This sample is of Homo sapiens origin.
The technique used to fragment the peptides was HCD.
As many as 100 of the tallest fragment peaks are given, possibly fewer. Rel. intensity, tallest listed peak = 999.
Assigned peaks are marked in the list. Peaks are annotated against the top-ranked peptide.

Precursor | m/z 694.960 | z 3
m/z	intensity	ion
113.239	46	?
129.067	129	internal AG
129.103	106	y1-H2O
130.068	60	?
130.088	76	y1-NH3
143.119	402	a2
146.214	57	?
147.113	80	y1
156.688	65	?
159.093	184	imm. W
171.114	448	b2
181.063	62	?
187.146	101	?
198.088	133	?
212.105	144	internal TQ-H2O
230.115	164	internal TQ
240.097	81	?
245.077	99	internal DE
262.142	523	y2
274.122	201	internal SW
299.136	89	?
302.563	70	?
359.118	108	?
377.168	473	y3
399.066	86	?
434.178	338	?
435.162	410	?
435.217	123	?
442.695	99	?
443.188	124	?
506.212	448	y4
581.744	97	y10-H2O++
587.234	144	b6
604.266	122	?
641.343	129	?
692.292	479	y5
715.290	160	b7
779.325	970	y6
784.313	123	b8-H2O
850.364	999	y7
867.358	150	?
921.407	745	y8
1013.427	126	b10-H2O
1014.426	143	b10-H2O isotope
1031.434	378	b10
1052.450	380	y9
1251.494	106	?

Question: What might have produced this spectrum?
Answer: VAGDDEQSTQMAASWEDDK
Chance of being right: 99%
Alternatives: none

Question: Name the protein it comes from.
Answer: UBX domain-containing protein 4 (UBXN4, Q92575), residues 26 to 44.

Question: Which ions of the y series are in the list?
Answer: y1, y2, y3, y4, y5, y6, y7, y8 and y9.

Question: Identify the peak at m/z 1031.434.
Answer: Peak m/z 1031.434 -> b10: the first 10 residues (VAGDDEQSTQ), charge 1+.